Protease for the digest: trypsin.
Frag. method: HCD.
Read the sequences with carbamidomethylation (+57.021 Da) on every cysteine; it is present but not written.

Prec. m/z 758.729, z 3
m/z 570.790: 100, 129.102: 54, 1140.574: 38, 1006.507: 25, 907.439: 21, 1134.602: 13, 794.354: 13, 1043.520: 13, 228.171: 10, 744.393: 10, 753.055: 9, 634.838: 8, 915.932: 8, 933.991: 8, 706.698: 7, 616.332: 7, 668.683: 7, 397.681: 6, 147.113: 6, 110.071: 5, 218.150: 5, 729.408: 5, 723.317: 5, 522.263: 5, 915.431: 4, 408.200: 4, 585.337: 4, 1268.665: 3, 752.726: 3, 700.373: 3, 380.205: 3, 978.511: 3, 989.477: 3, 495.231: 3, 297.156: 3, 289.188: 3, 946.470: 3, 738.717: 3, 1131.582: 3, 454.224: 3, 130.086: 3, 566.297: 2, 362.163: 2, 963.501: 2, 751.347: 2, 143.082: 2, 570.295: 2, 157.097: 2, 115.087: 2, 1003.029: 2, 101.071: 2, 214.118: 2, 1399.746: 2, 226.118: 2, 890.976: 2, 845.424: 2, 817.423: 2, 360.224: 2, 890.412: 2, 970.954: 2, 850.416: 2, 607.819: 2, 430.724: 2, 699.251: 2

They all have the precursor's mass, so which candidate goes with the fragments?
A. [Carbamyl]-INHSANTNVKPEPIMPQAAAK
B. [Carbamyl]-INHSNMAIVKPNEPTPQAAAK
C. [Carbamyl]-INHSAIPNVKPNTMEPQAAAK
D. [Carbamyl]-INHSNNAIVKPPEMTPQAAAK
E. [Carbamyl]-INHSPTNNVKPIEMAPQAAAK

Select D ([Carbamyl]-INHSNNAIVKPPEMTPQAAAK). How many b and y ions does each candidate match? 10 for A, 10 for B, 11 for C, 27 for D and 11 for E.

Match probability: 99%
Fragment assignments: [(570.790, "y11++"), (129.102, "a1"), (1140.574, "y11"), (1006.507, "b9"), (907.439, "b8"), (1134.602, "b10"), (794.354, "b7"), (1043.520, "y10"), (228.171, "internal VK"), (753.055, "p-NH3+++"), (634.838, "y12++"), (933.991, "y18++"), (706.698, "y20+++"), (616.332, "b11++"), (668.683, "y19+++"), (397.681, "b7++"), (147.113, "y1"), (110.071, "imm H"), (218.150, "y2"), (723.317, "b6"), (522.263, "y10++"), (408.200, "b3"), (585.337, "y6"), (1268.665, "y12"), (752.726, "p-H2O+++"), (380.205, "a3"), (978.511, "a9"), (989.477, "b9-NH3"), (495.231, "b4"), (297.156, "internal PQA"), (289.188, "y3"), (946.470, "y9"), (454.224, "b8++"), (130.086, "y1-NH3"), (362.163, "b6++"), (143.082, "internal AA"), (157.097, "b1"), (115.087, "internal AA-CO"), (101.071, "imm Q"), (214.118, "internal AAA"), (226.118, "internal PQ"), (845.424, "b15++"), (817.423, "y8"), (360.224, "y4"), (890.412, "b8-NH3"), (607.819, "b11-NH3++")]